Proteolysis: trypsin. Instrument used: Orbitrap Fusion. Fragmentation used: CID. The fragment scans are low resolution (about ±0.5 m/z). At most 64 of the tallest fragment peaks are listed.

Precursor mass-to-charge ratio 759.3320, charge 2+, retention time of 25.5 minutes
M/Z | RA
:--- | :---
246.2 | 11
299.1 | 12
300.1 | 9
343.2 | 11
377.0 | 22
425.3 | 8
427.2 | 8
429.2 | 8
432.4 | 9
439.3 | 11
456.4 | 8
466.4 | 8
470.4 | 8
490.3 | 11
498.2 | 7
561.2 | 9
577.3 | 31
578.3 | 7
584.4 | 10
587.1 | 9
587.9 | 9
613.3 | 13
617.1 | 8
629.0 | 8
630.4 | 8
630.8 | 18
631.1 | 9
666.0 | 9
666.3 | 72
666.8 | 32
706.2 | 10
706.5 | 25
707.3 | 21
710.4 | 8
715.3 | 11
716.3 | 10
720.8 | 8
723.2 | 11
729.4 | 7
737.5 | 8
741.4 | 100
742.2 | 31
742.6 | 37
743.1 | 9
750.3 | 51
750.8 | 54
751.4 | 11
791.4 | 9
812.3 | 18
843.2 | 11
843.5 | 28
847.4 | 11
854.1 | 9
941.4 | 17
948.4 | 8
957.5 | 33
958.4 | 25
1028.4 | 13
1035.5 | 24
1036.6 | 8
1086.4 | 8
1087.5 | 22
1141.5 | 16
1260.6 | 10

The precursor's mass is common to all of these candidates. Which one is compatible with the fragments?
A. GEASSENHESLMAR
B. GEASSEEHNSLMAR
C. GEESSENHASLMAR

A (GEASSENHESLMAR).

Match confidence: 0.99
Labelled peaks:
| m/z | ion |
|---|---|
| 246.2 | y2 |
| 490.3 | y4 |
| 561.2 | b6 |
| 577.3 | y5 |
| 630.8 | y11^2 |
| 666.3 | y12^2 |
| 706.5 | y6 |
| 750.3 | precursor-H2O^2 |
| 812.3 | b8 |
| 843.5 | y7 |
| 941.4 | b9 |
| 957.5 | y8 |
| 958.4 | y8 M+1 |
| 1028.4 | b10 |
| 1086.4 | y9 |
| 1141.5 | b11 |
| 1260.6 | y11 |